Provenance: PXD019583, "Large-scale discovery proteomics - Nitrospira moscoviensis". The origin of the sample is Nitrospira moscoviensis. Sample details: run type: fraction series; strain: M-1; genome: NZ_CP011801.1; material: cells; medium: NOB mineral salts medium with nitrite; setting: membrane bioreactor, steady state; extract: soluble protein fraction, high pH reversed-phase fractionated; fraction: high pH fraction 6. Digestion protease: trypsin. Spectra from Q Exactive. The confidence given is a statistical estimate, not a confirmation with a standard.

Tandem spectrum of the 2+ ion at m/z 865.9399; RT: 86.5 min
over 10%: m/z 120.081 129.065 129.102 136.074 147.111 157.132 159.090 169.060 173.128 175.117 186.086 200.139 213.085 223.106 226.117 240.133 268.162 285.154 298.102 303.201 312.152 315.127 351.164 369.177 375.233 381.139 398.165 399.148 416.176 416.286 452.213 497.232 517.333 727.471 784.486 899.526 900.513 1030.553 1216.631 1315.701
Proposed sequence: GQETVWMDGPLTLGVK (high, 99%)
Mods: none; Formula: C77H123N19O24S; Calculated mass: 1729.8709 Da; Cleavages seen: 12 of 15; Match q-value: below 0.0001; Protein match: Protein CbbQ (cbbQ, A0A0K2GIM7); Residues: 88-103; Order not shown by the fragments: G1-Q2, P10-L11, G14-V15
Ions assigned: 129.102 y(1)-18 | 147.111 y(1) | 159.090 imm(W) | 169.060 b(2)-17 | 186.086 b(2) | 268.162 GPL internal | 298.102 b(3)-17 | 303.201 y(3) | 315.127 b(3) | 398.165 b(4)-18 | 399.148 b(4)-17 | 416.176 b(4) | 416.286 y(4) | 497.232 b(5)-18 | 517.333 y(5) | 727.471 y(7) | 784.486 y(8) | 899.526 y(9) | 1030.553 y(10) | 1216.631 y(11) | 1315.701 y(12)